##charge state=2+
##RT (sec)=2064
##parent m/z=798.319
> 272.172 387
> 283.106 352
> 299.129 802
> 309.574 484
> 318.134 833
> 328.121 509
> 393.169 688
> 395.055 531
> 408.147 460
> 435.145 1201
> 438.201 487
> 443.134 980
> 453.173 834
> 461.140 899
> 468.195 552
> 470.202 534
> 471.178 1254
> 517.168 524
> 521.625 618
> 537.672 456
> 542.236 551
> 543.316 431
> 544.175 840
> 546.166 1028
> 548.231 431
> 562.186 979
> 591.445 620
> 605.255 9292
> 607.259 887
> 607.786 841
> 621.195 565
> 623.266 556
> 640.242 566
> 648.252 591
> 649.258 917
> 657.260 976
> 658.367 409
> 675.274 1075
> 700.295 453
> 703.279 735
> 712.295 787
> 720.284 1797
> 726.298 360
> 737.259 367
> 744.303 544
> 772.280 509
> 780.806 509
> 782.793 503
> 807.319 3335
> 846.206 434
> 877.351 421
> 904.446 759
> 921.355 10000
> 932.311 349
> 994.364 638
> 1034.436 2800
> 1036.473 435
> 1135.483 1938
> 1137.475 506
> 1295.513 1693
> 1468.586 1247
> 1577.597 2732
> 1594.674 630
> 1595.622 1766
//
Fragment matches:
y5	605.255
y6 +D	720.284
y7 +S	807.319
y8 +N	921.355
y9 +L	1034.436
y10 +T	1135.483
y11 +C[+57.0215]	1295.513
y11^2	648.252
y12^2 +Q	712.295
b4	461.140
b5 +T	562.186
b6 +L	675.274
y12-H2O^2	703.279
b3-H2O	283.106
b4-H2O	443.134
b5-H2O	544.175
b6-H2O	657.260
b7-NH3	772.280
precursor	1595.622
Possible identities:
1. DGQC[+57.0215]TLNSDPDDMK	0.99
Calculated monoisotopic mass: 1594.6239 Da
Bonds covered: 8 of 13
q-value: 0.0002
Taxon: Escherichia coli
Precursor neutral mass: 1594.623 Da
Stretches of unproven order: D1-G2, P10-K14

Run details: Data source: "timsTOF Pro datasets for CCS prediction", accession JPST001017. The analysed material came from Escherichia coli. Tryptic digest of E. coli proteins, SCX StageTip fractionation, LC-MS/MS on timsTOF Pro with trapped ion mobility. Conditions of this sample: run type: fraction series; extract: tryptic digest, SCX StageTip fractionation; fraction: SCX fraction 2. Protease for the digest: trypsin. The peptides were measured on timsTOF Pro.